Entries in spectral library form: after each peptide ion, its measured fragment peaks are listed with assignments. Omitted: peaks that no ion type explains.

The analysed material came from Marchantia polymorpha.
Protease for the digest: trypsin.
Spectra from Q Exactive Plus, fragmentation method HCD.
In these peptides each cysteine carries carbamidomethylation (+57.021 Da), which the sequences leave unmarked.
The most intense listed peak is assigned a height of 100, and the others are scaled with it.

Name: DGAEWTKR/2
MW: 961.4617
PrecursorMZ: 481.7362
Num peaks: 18
102.055 21 E immonium
159.091 26 W immonium
173.055 85 b2
175.119 74 y1
201.086 12 internal-AE
244.093 55 b3
303.212 17 y2
351.190 33 y5-H2O^2
360.193 22 y5^2
373.134 14 b4
395.713 32 y6^2
404.260 43 y3
415.217 15 y7-H2O^2
424.224 76 y7^2
472.728 31 prec-H2O^2
590.340 100 y4
719.381 65 y5
790.412 18 y6
Probability: 0.99

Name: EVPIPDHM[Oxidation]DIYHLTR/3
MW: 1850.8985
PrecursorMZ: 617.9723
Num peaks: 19
102.055 10 a1
110.071 14 H immonium
136.075 17 Y immonium
175.118 17 y1
183.149 61 internal-PI-CO
201.123 56 a2
211.144 19 internal-PI
229.117 12 b2
276.169 9 y2
389.250 7 y3
407.264 10 internal-VPIP
526.309 10 y4
569.294 9 y9-CH4SO^2
601.293 21 y9^2
675.333 41 y11-CH4SO^2
689.374 8 y5
698.322 14 y11-H2O^2
707.330 100 y11^2
812.396 16 y13^2
Probability: 0.99